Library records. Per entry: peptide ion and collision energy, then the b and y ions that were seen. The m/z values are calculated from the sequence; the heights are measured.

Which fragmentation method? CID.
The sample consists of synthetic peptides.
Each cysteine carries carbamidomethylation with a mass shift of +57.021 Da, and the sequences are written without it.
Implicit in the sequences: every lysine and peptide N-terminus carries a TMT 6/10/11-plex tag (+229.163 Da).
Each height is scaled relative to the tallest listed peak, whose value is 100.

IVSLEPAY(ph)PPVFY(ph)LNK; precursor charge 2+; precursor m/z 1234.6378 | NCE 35
376.276 4 y1
442.323 8 b2
490.319 3 y2
529.355 8 b3
603.403 2 y3
642.439 9 b4
643.841 2 y8++
771.481 68 b5
846.432 4 y4
868.534 3 b6
913.922 2 y12++
939.571 8 b7
970.464 2 y13++
993.501 7 y5
1013.980 4 y14++
1063.514 5 y15++
1092.569 4 y6
1182.601 34 b8
1189.622 100 y7
1286.675 44 y8
1376.706 3 b10
1475.775 3 b11
1529.704 5 y9
1600.741 9 y10
1622.843 3 b12
1697.794 37 y11
1939.921 1 y13

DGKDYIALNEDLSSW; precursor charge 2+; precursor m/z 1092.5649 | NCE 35
345.197 7 b1
611.348 10 b7++
667.890 10 b8++
724.911 15 b9++
759.477 3 b3
789.432 18 b10++
846.946 100 b11++
874.503 57 b4
891.959 1 y13++
903.488 22 b12++
920.470 41 y14++
947.004 16 b13++
963.442 2 y8
990.520 11 b14++
1034.479 3 y9
1037.567 6 b5
1150.651 14 b6
1221.688 10 b7
1310.626 3 y11
1334.772 9 b8
1448.815 2 b9
1577.858 1 b10
1692.885 1 b11
1839.933 7 y14

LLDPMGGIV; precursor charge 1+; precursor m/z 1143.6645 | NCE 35
343.254 4 b1
456.338 9 b2
571.365 100 b3
573.307 4 y6
668.418 1 b4
688.333 1 y7
799.459 9 b5
801.417 1 y8
856.480 8 b6
913.501 18 b7
1026.586 41 b8

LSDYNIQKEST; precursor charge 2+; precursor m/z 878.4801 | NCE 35
343.254 28 b1
430.286 9 b2
545.313 88 b3
606.327 2 y8++
693.398 23 y4
707.357 2 y10++
708.377 7 b4
710.914 37 b8++
775.435 100 b9++
818.951 77 b10++
821.457 23 y5
822.419 37 b5
934.541 12 y6
935.504 21 b6
1048.584 12 y7
1063.562 14 b7
1211.647 74 y8
1326.674 7 y9
1413.706 26 y10

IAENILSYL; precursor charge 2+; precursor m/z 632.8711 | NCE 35
295.165 48 y2
382.197 28 y3
414.291 3 b2
495.281 24 y4
608.365 7 y5
657.377 7 b4
770.461 31 b5
883.545 72 b6
970.577 100 b7

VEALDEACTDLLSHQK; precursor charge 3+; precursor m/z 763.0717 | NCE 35
329.239 7 b1
364.716 20 y4++
376.276 64 y1
421.258 10 y5++
458.281 14 b2
477.800 31 y6++
504.334 59 y2
529.318 14 b3
535.314 13 y7++
585.838 9 y8++
641.393 44 y3
642.402 56 b4
665.853 21 y9++
701.372 19 y10++
728.425 100 y4
765.893 2 y11++
823.406 10 y12++
841.509 40 y5
879.948 8 y13++
886.472 45 b6
892.440 9 b14++
915.467 14 y14++
954.593 10 y6
956.470 43 b15++
957.509 59 b7
979.988 7 y15++
1069.620 9 y7
1117.540 8 b8
1170.668 5 y8
1218.587 2 b9
1330.699 1 y9
1333.614 24 b10
1446.698 6 b11
1559.782 8 b12
1646.814 5 b13

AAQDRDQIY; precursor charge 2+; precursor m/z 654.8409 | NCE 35
295.165 3 y2
301.207 12 b1
372.244 15 b2
386.219 15 b5++
405.193 4 y6++
423.224 1 y3
443.733 100 b6++
469.222 1 y7++
500.303 18 b3
507.762 86 b7++
564.304 47 b8++
615.330 85 b4
694.352 59 y5
771.431 3 b5
809.379 5 y6
886.458 8 b6
937.437 7 y7
1008.474 21 y8
1014.517 7 b7
1127.601 1 b8

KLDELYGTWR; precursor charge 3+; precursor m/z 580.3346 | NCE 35
175.119 3 y1
294.218 6 b1++
350.760 5 b2++
361.198 1 y2
408.273 100 b3++
462.246 1 y3
472.794 26 b4++
519.267 6 y4
520.246 2 y8++
529.337 15 b5++
587.428 1 b1
610.868 13 b6++
639.379 15 b7++
682.331 11 y5
689.903 17 b8++
700.512 6 b2
782.942 11 b9++
795.415 8 y6
815.539 4 b3
924.457 28 y7
1039.484 3 y8
1152.568 2 y9

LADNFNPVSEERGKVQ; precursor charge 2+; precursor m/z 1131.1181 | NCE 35
343.254 3 b1
414.291 5 b2
529.318 36 b3
603.403 1 y3
643.361 12 b4
660.424 9 y4
679.385 5 y10++
736.407 3 y11++
790.430 10 b5
801.410 2 b12++
809.941 3 y12++
816.525 17 y5
866.963 100 y13++
904.473 32 b6
924.476 4 y14++
945.568 20 y6
959.995 7 y15++
1001.525 14 b7
1008.549 55 b14++
1058.084 66 b15++
1074.610 5 y7
1100.594 23 b8
1161.642 12 y8
1187.626 3 b9
1260.711 3 y9
1316.668 9 b10
1357.764 34 y10
1445.711 11 b11
1471.807 11 y11
1601.812 5 b12
1618.875 5 y12
1658.834 2 b13
1732.918 24 y13
1847.945 4 y14
1918.982 5 y15

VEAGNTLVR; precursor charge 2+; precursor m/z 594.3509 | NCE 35
175.119 19 y1
274.187 3 y2
301.685 26 y5++
329.239 34 b1
330.195 3 y6++
387.271 9 y3
430.235 14 y8++
458.281 69 b2
488.319 8 y4
529.318 17 b3
602.362 3 y5
659.383 21 y6
700.383 21 b5
730.421 81 y7
801.430 54 b6
859.463 100 y8
914.514 62 b7
1013.583 75 b8

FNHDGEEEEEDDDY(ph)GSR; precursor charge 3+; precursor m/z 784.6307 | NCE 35
262.151 2 y2
314.674 6 b3++
319.172 6 y3
372.187 29 b4++
377.239 4 b1
400.698 13 b5++
454.145 2 y7++
465.219 52 b6++
491.282 19 b2
529.741 54 b7++
562.202 39 y4
583.188 1 y9++
594.262 100 b8++
628.340 27 b3
647.709 1 y10++
658.783 74 b9++
677.229 36 y5
712.230 5 y11++
723.305 57 b10++
743.367 36 b4
776.752 5 y12++
792.256 29 y6
800.389 7 b5
805.262 2 y13++
838.331 29 b12++
862.776 4 y14++
895.845 46 b13++
907.283 63 y7
929.431 17 b6
931.305 4 y15++
988.327 1 y16++
1017.360 15 b14++
1036.326 24 y8
1045.870 6 b15++
1058.474 10 b7
1089.387 4 b16++
1165.368 18 y9
1187.517 6 b8
1294.411 9 y10
1316.559 3 b9
1423.453 5 y11
1609.517 5 y13

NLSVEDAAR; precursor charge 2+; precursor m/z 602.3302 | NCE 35
175.119 7 y1
246.156 2 y2
317.193 65 y3
344.213 15 b1
430.727 1 y8++
432.220 14 y4
457.297 13 b2
544.329 12 b3
561.263 4 y5
643.398 13 b4
660.331 4 y6
747.363 17 y7
772.440 20 b5
860.447 12 y8
887.467 100 b6
958.504 15 b7
1029.541 18 b8

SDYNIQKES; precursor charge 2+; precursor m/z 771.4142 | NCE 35
317.202 4 b1
360.708 2 y4++
432.229 43 b2
592.350 14 y3
595.292 6 b3
654.372 41 b7++
709.335 20 b4
718.893 100 b8++
720.409 38 y4
822.419 14 b5
833.493 9 y5
947.536 11 y6
950.478 12 b6
1110.599 39 y7
1225.626 6 y8

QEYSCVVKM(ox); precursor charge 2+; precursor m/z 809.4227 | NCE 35
358.229 11 b1
487.271 24 b2
523.311 10 y2
622.380 11 y3
650.335 14 b3
721.448 3 y4
726.900 100 b8++
737.367 9 b4
881.479 4 y5
897.397 7 b5
968.511 13 y6
996.466 14 b6
1095.534 21 b7
1131.574 15 y7
1260.617 9 y8